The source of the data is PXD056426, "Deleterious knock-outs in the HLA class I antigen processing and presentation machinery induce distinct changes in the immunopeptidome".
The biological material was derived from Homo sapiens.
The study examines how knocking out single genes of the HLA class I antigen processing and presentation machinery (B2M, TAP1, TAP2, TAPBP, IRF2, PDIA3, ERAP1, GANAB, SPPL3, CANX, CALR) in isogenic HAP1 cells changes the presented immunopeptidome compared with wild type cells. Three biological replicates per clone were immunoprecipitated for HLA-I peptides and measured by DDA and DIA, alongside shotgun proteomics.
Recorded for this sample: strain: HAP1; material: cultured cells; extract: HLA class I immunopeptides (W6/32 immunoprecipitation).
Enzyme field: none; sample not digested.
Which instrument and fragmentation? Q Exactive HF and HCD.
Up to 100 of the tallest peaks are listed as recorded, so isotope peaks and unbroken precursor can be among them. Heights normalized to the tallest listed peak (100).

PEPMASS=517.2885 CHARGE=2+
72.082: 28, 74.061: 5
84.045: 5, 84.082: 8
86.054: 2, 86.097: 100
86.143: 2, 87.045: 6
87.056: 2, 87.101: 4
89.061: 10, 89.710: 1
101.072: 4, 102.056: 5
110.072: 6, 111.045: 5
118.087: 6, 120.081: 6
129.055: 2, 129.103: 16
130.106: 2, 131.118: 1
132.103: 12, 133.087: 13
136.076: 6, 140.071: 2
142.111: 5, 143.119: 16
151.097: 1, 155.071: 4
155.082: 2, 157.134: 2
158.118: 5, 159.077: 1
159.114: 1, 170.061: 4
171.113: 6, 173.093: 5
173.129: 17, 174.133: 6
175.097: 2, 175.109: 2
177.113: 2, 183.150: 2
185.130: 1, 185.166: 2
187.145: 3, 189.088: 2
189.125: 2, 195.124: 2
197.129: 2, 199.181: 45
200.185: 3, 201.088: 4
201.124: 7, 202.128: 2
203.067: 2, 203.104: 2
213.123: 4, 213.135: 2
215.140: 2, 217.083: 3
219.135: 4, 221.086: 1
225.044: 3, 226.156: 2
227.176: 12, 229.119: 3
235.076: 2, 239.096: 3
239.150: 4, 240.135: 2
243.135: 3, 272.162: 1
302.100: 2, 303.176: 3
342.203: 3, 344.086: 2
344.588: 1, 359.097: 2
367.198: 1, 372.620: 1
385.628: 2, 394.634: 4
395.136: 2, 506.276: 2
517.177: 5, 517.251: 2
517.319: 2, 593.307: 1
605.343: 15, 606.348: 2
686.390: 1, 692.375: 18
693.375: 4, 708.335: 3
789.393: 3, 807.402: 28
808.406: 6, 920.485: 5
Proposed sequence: LLDSPYARV (high, 99%)
PTMs: none
Molecular formula: C47H76N12O14
Calculated monoisotopic mass: 1032.5604 Da
Precursor error: +2.0 ppm
Explained intensity: 51%
Bond coverage: 5 of 8
Protein match: HEAT repeat-containing protein 5B (HEATR5B, Q9P2D3)
Residues: 1621-1629
Protein's organism: Homo sapiens
Peaks accounted for: 86.097 (immonium L/I), 199.181 (a_2), 807.402 (y_7), 72.082 (immonium V), 692.375 (y_6), 605.343 (y_5), 227.176 (b_2), 201.124 (internal LD-28), 118.087 (y_1), 136.076 (immonium Y), 808.406 (y_7 isotope), 920.485 (y_8), 693.375 (y_6 isotope), 342.203 (b_3), 200.185 (a_2 isotope), 229.119 (internal LD), 303.176 (y_5^2), 789.393 (y_7-18), 202.128 (internal LD-28 isotope), 606.348 (y_5 isotope), 203.067 (internal DS)